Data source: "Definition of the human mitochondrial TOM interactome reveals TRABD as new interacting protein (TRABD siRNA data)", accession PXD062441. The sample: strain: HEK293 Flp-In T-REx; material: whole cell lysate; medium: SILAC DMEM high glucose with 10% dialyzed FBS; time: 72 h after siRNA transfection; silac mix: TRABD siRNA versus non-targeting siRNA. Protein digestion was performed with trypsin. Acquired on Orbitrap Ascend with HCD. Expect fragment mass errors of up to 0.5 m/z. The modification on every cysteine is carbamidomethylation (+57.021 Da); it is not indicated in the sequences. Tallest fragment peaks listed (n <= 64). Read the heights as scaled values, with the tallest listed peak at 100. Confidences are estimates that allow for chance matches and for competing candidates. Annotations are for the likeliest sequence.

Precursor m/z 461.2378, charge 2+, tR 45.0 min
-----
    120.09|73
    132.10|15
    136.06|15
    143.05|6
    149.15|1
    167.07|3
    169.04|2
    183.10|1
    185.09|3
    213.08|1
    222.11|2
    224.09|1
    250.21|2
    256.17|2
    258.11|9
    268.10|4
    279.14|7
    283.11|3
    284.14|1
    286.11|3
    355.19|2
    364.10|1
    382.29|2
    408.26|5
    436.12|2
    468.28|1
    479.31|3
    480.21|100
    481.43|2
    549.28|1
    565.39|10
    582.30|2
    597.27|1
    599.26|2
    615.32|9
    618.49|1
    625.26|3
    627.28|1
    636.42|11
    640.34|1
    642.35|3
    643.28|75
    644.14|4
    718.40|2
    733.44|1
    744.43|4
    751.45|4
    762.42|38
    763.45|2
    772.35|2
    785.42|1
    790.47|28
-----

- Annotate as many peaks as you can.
  132.10: y1 +L
279.14: y2 +F
268.10: b2 +R[Label:13C(6)15N(4)]T
480.21: b4 +PD
643.28: b5 +Y
790.47: b6 +F
625.26: b5-H2O
615.32: a5
120.09: immonium F
136.06: immonium Y
644.14: b5+i

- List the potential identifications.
  R[Label:13C(6)15N(4)]TPDYFL
Posterior probability: 98%
Competing matches: none in contention

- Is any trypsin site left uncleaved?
  No missed cleavages.

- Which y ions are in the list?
  y1 and y2.

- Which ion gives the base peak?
  The peak at m/z 480.21 belongs to b4, i.e. the first 4 residues (RTPD), charge 1+.